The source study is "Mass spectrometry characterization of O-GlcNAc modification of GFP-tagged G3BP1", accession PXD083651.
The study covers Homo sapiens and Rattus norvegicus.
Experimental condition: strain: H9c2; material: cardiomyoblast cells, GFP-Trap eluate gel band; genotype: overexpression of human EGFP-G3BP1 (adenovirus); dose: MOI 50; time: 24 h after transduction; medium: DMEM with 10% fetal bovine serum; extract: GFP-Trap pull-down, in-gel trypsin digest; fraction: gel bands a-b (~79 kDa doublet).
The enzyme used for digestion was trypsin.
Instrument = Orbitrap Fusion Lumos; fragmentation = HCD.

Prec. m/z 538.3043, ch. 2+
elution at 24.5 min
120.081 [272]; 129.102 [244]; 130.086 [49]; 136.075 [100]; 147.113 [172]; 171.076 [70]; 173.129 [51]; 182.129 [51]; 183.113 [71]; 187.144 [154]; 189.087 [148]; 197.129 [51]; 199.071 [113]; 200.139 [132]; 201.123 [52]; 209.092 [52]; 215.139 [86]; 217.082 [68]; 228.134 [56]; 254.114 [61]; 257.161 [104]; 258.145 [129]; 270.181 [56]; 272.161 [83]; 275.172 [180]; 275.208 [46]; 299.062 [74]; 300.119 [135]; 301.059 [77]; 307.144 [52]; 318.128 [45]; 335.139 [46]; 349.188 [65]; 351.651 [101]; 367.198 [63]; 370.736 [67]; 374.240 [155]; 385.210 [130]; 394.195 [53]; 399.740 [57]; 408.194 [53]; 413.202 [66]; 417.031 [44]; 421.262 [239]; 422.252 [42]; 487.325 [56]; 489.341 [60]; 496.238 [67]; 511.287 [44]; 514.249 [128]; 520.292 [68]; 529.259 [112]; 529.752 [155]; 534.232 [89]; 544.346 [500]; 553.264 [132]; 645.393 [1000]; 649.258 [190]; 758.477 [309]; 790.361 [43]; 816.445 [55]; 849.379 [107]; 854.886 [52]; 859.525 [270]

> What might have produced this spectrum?
- ESTLTGLVQK, probability 99%

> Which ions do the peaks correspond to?
y6 at 645.393, y5 at 544.346, y7 at 758.477, y8 at 859.525, y1-H2O at 129.102, y8-H2O++ at 421.262, y2 at 275.172, y1 at 147.113, y3 at 374.240, int TL-CO at 187.144, a2 at 189.087, b3-H2O at 300.119, int VQ-CO at 200.139, y2-NH3 at 258.145, b5-H2O at 514.249, b2-H2O at 199.071, y2-H2O at 257.161, int TL at 215.139, int LTG at 272.161, b2 at 217.082, y7-H2O++ at 370.736, b4-H2O at 413.202, int VQ at 228.134, int GLV at 270.181, y4 at 487.325, int TL-H2O at 197.129, y1-NH3 at 130.086, b3 at 318.128

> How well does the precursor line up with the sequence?
Error +1.8 ppm vs. calculated m/z 538.3033.

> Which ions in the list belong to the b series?
b2 and b3.

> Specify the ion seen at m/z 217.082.
The peak at m/z 217.082 belongs to b2, i.e. the first 2 residues (ES), charge 1+.

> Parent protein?
Calcium uptake protein 2, mitochondrial (Micu2, F1LMJ8, Rattus norvegicus), residues 91 to 100.